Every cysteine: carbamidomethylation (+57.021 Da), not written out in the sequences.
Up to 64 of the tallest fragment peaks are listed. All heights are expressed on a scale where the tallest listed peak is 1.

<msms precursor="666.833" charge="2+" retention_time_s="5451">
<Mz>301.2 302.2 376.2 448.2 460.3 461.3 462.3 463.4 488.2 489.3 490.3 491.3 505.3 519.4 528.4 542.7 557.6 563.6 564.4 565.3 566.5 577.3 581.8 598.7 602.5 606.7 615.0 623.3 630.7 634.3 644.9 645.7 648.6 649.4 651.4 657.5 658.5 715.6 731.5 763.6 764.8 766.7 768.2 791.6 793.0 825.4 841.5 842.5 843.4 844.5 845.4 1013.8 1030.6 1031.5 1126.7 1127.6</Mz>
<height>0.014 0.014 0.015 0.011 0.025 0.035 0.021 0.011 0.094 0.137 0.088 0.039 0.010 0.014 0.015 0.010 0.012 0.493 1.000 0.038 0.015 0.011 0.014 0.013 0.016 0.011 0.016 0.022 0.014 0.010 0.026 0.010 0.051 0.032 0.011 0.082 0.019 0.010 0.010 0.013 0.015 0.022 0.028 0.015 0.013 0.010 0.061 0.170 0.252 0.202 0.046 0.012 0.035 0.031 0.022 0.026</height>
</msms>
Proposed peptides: unknown
Observed mass: 1331.651 Da

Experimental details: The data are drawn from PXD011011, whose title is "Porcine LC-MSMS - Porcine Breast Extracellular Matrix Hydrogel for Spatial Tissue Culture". Taxon: Sus scrofa domesticus. The sample: material: decellularized breast fatty tissue extracellular matrix. The peptides result from digestion with trypsin. Acquisition was done on LTQ Orbitrap Elite. Expect fragment mass errors of up to 0.5 m/z.